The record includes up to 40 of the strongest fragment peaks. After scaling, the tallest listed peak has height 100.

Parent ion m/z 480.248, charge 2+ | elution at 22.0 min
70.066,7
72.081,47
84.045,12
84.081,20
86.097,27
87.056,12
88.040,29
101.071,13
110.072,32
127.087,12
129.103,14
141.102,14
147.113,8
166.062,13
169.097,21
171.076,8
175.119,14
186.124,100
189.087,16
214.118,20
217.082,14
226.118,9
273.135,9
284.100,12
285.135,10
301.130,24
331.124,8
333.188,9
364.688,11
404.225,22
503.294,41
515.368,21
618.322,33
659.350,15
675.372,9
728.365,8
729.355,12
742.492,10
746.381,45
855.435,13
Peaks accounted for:
y1: 175.119
y3: 333.188
y4: 404.225
y5: 503.294
y6: 618.322
y7: 746.381
b2: 214.118
b7: 728.365
y7-NH3: 729.355
y7-H2O++: 364.688
a1: 87.056
a2: 186.124
Imm-V: 72.081
Imm-Q-NH3: 84.045
Imm-D: 88.040
Imm-Q: 101.071
ID: NVQDVATGR
P(correct): 99%
Molecular formula: C38H66N14O15
Monoisotopic mass: 958.4832 Da
Explained intensity: 55%
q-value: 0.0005
Precursor neutral mass: 958.481 Da
Residues whose order the peaks leave open: N1-V2

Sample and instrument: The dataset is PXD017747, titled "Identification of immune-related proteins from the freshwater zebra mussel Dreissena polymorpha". The origin of the sample is Dreissena polymorpha. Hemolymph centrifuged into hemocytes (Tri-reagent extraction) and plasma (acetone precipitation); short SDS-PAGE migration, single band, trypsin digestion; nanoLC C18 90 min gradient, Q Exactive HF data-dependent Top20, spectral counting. The sample was digested using trypsin. Acquired on Q Exactive HF.